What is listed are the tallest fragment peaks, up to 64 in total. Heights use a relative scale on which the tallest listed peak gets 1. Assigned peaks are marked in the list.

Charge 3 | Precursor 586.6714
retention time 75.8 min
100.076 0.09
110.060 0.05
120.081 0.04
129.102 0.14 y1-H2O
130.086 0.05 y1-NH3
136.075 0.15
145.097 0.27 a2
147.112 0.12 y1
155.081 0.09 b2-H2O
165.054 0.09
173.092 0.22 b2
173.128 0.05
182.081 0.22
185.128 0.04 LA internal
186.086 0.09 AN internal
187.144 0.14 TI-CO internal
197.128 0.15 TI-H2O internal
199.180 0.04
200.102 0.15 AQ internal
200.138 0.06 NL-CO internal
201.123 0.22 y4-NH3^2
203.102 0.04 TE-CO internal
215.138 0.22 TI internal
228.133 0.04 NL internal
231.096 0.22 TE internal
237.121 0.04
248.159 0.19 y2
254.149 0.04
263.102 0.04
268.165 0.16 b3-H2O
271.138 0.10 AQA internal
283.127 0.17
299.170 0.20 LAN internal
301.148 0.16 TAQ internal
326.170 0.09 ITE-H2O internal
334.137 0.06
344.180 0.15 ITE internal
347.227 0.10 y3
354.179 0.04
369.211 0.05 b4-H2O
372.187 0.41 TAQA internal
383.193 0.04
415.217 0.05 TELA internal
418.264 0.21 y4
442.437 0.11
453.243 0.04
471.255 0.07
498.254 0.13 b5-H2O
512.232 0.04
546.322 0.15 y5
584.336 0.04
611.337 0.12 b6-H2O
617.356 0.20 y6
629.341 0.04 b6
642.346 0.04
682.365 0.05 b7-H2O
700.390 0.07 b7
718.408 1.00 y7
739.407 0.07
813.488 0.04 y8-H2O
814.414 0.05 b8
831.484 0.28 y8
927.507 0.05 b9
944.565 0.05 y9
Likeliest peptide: ATITELANLITAQAVTK, 0.99
Elemental formula: C77H136N20O26
Matched intensity: 80%
Bonds covered: 12 of 16
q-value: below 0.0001
Neutral mass: 1756.992 Da
Order not fixed by the main ion series: A1-T2, I3-L6

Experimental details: Experimental condition: material: cell pellet. Proteins were subjected to digestion with trypsin. Measurements were performed with Q Exactive as the instrument.